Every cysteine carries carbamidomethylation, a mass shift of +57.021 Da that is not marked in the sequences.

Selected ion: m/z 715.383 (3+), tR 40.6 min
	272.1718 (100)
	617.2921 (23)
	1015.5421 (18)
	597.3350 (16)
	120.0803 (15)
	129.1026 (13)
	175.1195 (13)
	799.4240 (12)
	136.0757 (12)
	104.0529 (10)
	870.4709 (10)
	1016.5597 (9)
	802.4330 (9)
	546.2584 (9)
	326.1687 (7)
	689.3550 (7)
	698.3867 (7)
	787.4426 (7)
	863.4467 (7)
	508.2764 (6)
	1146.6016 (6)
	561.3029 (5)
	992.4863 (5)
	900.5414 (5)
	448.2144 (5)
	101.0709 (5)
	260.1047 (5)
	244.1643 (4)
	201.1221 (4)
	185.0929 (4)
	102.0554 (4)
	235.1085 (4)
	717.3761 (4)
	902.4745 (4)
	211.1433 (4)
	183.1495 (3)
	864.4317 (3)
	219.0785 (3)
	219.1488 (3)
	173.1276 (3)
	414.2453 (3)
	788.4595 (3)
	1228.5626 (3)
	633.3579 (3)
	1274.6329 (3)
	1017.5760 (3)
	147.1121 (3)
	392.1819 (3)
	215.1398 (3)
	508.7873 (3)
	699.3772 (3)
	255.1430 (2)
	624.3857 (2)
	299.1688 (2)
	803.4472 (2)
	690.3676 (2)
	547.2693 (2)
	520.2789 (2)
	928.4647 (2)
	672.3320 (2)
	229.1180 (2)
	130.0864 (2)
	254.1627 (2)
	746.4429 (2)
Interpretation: ISGRPLYLDMQATTPIDPR
Probability: 99%
Formula: C94H154N26O29S
Monoisotopic mass: 2143.1096 Da
Matched intensity: 61%
Bond coverage: 13 of 18
Protein match: Cysteine desulfurase, mitochondrial (NIFS1, O49543)
Protein positions: 50-68
Matched peaks: y1 at 175.12, y2 at 272.17, y5 at 597.34, y5^2 at 299.17, y6 at 698.39, y7 at 799.42, y8 at 870.47, b2 at 201.12, b4 at 414.25, b6 at 624.39, b7 at 787.44, b8 at 900.54, b9 at 1015.54, b9^2 at 508.28, b10 at 1146.60, b11 at 1274.63, y2-H2O at 254.16, y2-NH3 at 255.14, b17-NH3^2 at 928.46, a2 at 173.13, internal PL-CO at 183.15, internal PL at 211.14, internal LD at 229.12, internal MQ at 260.10, internal PID at 326.17, internal YLD at 392.18, Imm-Q at 101.07, Imm-M at 104.05, Imm-Y at 136.08

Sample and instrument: Biological source: Arabidopsis thaliana. Experimental condition: strain: Col-0; material: seedling nuclei; time: 15-day-old seedlings; medium: MS medium with 1% sucrose; extract: nuclear protein extract. The digestion used trypsin. Tandem mass spectra were obtained on Q Exactive Plus.